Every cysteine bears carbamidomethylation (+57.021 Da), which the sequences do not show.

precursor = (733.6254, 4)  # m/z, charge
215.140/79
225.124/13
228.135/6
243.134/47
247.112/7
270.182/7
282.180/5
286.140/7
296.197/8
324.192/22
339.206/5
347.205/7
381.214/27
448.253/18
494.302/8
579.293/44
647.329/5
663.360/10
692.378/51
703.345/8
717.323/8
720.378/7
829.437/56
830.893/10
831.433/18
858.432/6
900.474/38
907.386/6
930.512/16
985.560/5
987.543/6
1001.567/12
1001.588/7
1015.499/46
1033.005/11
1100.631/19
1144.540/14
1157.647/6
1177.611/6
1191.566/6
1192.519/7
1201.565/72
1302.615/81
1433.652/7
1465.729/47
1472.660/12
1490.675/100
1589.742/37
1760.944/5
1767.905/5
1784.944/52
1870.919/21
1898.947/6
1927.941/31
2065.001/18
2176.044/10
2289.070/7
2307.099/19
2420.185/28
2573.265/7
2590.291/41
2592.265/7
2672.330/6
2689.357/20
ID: ELVGLLNQHGPLAVGMTGEDAHLMTATR
Estimated probability: 99%
Also possible: none in contention
Mods: none; Formula: C125H207N37O40S2; Precursor error: -0.6 ppm; Share of listed intensity explained: 77%; Protein's organism: Streptomyces rimosus; Order not shown by the fragments: E1-L2, G4-L5, N7-Q8, P11-L12, A26-R28
Assignments:
215.140 a2+
225.124 b2-H2O+
228.135 int(LN)
243.134 b2+
270.182 int(LVG)
282.180 int(PLA)
324.192 b3-H2O+
339.206 int(GPLA)
347.205 y3+
381.214 b4-H2O+
448.253 y4+
494.302 b5-H2O+
579.293 y5+
663.360 b13-NH3++
692.378 y6+
829.437 y7+
830.893 y16++
900.474 y8+
1015.499 y9+
1033.005 y20++
1144.540 y10+
1201.565 y11+
1302.615 y12+
1433.652 y13+
1472.660 y14-H2O+
1490.675 y14+
1589.742 y15+
1870.919 y18+
1927.941 y19+
2065.001 y20+
2176.044 y21-NH3+
2307.099 y22+
2420.185 y23+
2573.265 y25-NH3+
2590.291 y25+
2672.330 y26-NH3+
2689.357 y26+

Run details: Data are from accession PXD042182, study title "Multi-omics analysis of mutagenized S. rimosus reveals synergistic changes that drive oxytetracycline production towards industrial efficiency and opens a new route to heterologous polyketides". Source organism: Streptomyces rimosus subsp. rimosus. Glass-bead lysis in ammonium bicarbonate, trifluoroethanol, DTT/iodoacetamide, trypsin digestion, SepPak cleanup; nanoLC C18 67 min gradient on Q Exactive Plus, data-dependent top 10 HCD; MaxQuant label-free quantification. Sample conditions: material: cells. enzyme=trypsin. Charge deconvolution was applied to those fragments whose charge was readable.